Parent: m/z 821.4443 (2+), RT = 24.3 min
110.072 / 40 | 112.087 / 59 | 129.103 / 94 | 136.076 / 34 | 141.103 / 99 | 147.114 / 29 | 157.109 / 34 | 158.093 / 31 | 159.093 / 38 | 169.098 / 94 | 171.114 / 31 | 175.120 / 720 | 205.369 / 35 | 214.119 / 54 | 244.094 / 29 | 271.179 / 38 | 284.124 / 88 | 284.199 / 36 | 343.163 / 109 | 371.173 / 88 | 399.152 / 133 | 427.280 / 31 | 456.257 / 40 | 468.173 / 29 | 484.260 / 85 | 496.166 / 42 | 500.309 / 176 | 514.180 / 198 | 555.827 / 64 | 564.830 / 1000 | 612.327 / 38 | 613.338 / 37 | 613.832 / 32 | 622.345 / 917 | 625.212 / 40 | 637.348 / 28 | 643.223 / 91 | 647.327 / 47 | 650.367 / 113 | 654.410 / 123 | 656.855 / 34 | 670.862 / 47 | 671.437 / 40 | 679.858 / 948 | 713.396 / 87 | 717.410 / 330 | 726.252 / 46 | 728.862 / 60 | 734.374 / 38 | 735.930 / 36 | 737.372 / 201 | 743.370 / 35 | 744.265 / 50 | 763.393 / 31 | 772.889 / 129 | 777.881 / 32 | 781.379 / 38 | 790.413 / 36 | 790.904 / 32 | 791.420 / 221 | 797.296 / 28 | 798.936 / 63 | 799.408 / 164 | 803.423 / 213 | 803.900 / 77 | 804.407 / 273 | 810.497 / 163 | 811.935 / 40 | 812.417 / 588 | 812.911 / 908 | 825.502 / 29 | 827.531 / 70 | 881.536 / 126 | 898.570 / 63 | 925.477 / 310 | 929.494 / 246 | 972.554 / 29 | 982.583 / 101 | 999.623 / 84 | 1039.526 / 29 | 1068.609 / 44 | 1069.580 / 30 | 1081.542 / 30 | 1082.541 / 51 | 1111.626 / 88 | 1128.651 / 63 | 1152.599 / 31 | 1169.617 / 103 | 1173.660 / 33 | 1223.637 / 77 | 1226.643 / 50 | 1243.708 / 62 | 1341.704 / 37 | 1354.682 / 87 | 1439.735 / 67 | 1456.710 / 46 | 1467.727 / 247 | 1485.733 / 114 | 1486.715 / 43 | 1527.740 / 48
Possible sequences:
1. VNEITRPDNLAMIR	0.99
Monoisotopic mass: 1640.8668 Da | Error: +4.4 ppm | Share of listed intensity explained: 20% | Cleavages seen: 9 of 13 | Protein: DHH family protein (DVU_0456, Q72EW2) | Residues: 57-70 | Observed mass: 1640.874 Da | Order taken from the database: V1-N2, I4-R6, P7-D8
Annotation: 175.12 (y(1)), 717.41 (y(6)), 929.49 (y(8)), 650.37 (y(11) 2+), 214.12 (b(2)), 343.16 (b(3)), 713.40 (b(6)), 925.48 (b(8)), 1039.53 (b(9)), 1152.60 (b(10)), 1223.64 (b(11)), 612.33 (b(11) 2+), 1354.68 (b(12)), 157.11 (y(1)-H2O), 158.09 (y(1)-NH3), 271.18 (y(2)-NH3), 1169.62 (y(10)-NH3), 763.39 (y(13)-NH3 2+), 112.09 (imm R-NH3)

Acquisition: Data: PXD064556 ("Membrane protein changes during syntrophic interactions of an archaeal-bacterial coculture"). The study's record names Nitratidesulfovibrio vulgaris str. Hildenborough and Methanococcus maripaludis S2. Conditions of this sample: material: whole cells; medium: CCMA medium, anaerobic, 37 °C; time: stationary phase. The sample was digested using trypsin. Instrument: Orbitrap Exploris 480, HCD.